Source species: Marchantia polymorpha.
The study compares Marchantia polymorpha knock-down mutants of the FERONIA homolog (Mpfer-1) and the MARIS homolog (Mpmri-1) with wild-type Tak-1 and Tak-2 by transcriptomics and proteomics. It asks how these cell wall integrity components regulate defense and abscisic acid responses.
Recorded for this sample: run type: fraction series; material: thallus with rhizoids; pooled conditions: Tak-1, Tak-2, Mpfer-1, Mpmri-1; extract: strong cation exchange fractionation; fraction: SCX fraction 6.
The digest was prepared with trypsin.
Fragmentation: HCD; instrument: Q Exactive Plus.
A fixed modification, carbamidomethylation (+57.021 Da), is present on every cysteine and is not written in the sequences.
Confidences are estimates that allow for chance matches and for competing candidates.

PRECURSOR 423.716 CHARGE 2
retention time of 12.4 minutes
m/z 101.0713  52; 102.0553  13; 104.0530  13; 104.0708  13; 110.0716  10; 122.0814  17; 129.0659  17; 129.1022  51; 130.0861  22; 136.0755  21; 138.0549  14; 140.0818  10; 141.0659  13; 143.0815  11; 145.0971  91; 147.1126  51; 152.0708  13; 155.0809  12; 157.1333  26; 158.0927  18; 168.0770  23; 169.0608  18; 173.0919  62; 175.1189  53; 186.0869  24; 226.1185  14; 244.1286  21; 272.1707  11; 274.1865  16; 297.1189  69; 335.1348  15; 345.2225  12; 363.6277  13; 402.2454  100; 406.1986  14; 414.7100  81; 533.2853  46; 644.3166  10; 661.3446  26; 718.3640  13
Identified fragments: 402.2454 = y4, 414.7100 = p-H2O 2+, 297.1189 = b3-NH3, 175.1189 = y1, 101.0713 = a1, 533.2853 = y5, 661.3446 = y6, 186.0869 = b2, 168.0770 = b2-H2O, 158.0927 = a2, 169.0608 = b2-NH3, 129.0659 = internal GA, 274.1865 = y2, 104.0530 = Imm-M, 718.3640 = y7, 345.2225 = y3, 644.3166 = y6-NH3
Best candidate: QGQMGAVR [very strong, 99%]
PTMs: none | Elemental formula: C33H59N13O11S | Backbone bonds with an ion: 7 of 7 | Protein: Uncharacterized protein (AXG93_2139s1120, A0A176WKI6) | Position in protein: 53-60 | Protein's organism: Marchantia polymorpha | Measured neutral mass: 845.417 Da | Stretches of unproven order: none